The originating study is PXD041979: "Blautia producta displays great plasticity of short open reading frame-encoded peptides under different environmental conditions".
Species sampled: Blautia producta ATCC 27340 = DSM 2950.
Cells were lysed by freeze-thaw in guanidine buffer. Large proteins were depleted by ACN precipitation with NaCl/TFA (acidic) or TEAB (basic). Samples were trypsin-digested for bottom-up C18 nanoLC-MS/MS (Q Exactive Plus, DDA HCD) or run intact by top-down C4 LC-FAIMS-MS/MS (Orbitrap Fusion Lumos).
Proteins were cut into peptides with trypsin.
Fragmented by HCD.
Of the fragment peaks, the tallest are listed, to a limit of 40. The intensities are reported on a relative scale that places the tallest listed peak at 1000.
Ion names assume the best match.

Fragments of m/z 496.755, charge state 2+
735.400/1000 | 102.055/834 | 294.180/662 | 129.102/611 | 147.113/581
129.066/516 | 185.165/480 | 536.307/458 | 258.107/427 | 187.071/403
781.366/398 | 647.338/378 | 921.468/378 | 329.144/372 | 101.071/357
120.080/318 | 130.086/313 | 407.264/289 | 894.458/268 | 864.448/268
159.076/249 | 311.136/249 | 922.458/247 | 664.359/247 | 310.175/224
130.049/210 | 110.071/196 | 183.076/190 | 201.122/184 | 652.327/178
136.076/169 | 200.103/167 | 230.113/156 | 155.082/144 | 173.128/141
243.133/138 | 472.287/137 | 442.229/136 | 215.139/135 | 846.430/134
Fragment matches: {"101.071": "a2+", "102.055": "E immonium", "120.080": "F immonium", "129.066": "b2+", "129.102": "y1-H2O+", "130.086": "y1-NH3+", "147.113": "y1+", "159.076": "internal GE-CO", "187.071": "internal GE", "200.103": "internal AQ", "215.139": "internal EI-CO", "230.113": "a3+", "243.133": "internal EI", "258.107": "b3+", "294.180": "y2+", "311.136": "b4-H2O+", "329.144": "b4+", "407.264": "y3+", "442.229": "internal AQEI", "536.307": "y4+", "647.338": "y5-NH3+", "664.359": "y5+", "735.400": "y6+", "846.430": "y7-H2O+", "864.448": "y7+", "921.468": "y8+"}
Call: AGEAQEIFK (confidence 0.99)
PTMs: none
Chemical formula: C44H69N11O15
Monoisotopic mass: 991.4975 Da
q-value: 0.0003
Protein match: ATP synthase subunit delta (atpH, A0ABX6JGH4)
Position in protein: 74-82
Organism: Blautia producta
Neutral mass: 991.495 Da